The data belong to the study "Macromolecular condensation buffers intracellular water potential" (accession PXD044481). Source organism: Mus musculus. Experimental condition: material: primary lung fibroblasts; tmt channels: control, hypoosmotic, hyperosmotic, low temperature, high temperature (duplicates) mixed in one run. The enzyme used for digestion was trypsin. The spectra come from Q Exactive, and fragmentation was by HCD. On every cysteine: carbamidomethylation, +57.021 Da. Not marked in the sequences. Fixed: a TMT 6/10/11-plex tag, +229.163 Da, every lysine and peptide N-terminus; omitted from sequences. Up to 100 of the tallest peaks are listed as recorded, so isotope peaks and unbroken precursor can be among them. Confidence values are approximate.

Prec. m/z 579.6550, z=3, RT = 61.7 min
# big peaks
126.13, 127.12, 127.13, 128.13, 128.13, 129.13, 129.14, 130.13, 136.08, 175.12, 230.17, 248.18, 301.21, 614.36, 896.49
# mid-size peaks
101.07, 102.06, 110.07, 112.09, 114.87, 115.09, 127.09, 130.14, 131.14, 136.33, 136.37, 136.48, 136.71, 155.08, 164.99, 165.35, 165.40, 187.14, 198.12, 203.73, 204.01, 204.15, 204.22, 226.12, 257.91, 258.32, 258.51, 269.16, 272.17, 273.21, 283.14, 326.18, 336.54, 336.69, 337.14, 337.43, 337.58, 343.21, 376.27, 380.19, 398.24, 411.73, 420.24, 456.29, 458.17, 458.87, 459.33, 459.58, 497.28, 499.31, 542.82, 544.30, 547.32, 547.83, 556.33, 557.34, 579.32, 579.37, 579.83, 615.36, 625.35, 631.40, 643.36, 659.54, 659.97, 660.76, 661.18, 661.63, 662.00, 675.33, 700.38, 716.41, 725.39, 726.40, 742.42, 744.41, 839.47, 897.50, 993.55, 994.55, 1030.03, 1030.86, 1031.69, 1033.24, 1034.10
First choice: APTGSTPGPQGTLPAR (very strong, 99%)
Theoretical neutral mass: 1735.9420 Da
Share of listed intensity explained: 68%
Protein: Death-inducer obliterator 1 (Dido1, Q8C9B9)
Protein positions: 1574-1589
Organism: Mus musculus
Peaks accounted for: 101.07 imm Q, 112.09 imm R-NH3, 126.13 reporter, 127.09 internal PG-CO, 127.12 reporter, 127.13 reporter, 128.13 reporter, 128.13 reporter, 129.13 reporter, 129.14 reporter, 130.13 reporter, 130.14 reporter, 131.14 reporter, 155.08 internal PG, 175.12 y1, 198.12 internal PQ-CO, 226.12 internal PQ, 230.17 cleaved tag, 273.21 a1, 283.14 internal GPQ, 301.21 b1, 326.18 y3-NH3, 343.21 y3, 380.19 internal PGPQ, 411.73 y8-NH3^2, 420.24 y8^2, 456.29 y4, 497.28 y10^2, 499.31 b3, 556.33 b4, 557.34 y5, 614.36 y6, 615.36 a5, 625.35 b5-H2O, 643.36 b5, 716.41 a6, 725.39 y7-NH3, 726.40 y7-NH3 13C, 742.42 y7, 744.41 b6, 839.47 y8, 896.49 y9, 897.50 y9 13C, 993.55 y10, 994.55 y10 13C